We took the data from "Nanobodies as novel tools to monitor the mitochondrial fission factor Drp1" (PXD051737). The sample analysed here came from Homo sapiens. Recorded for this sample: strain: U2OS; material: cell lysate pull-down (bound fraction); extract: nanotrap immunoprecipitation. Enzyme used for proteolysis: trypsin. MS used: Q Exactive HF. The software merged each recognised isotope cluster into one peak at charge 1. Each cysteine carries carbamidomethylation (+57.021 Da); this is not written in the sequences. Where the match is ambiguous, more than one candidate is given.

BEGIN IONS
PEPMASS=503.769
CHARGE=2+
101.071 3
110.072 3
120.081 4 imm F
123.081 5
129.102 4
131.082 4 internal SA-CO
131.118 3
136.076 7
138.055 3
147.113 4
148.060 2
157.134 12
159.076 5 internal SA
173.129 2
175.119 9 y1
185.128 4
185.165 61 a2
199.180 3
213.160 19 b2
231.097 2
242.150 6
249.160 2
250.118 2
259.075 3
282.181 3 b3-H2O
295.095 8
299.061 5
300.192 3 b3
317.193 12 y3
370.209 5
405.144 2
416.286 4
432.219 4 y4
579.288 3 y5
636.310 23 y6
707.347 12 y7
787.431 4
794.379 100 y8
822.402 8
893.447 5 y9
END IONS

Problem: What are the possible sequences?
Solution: LVSAGFDAAR (confidence 0.99)

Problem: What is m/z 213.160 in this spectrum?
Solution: The m/z 213.160 peak is b2, meaning the first 2 residues (LV), charge 1+.

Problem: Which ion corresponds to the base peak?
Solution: The peak at m/z 794.379 comes from y8, that is, the last 8 residues (SAGFDAAR), charge 1+.

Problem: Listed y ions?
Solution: y1, y3, y4, y5, y6, y7, y8 and y9.